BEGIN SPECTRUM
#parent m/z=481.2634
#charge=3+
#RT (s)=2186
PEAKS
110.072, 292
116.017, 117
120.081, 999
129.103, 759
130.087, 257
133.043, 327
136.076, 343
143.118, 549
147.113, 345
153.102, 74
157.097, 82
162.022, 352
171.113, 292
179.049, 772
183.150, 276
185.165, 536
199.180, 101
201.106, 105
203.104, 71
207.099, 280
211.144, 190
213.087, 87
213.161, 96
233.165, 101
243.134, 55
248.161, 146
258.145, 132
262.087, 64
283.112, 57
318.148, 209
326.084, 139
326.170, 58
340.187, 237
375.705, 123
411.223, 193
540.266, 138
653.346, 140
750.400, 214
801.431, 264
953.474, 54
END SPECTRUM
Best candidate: IGNPMKPDIETVK
Reliability: 90%
PTMs: none | Backbone bonds with an ion: 3 of 12 | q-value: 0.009 | From protein: Iron compound ABC transporter periplasmic iron compound-binding protein (TPE_0067, S5ZRD8) | Position in protein: 85-97 | Observed mass: 1440.768 Da | Residues the ladder does not order: I1-G2, N3-K6, P7-V12
Fragment matches: 129.103 is y1-18, 130.087 is y1-17, 143.118 is a2, 147.113 is y1, 153.102 is b2-18, 171.113 is b2, 801.431 is y7

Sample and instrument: Conditions of this sample: organism: Treponema pedis; material: cell pellet. Digestion of the proteins employed trypsin. Mass spectrometer: Q Exactive.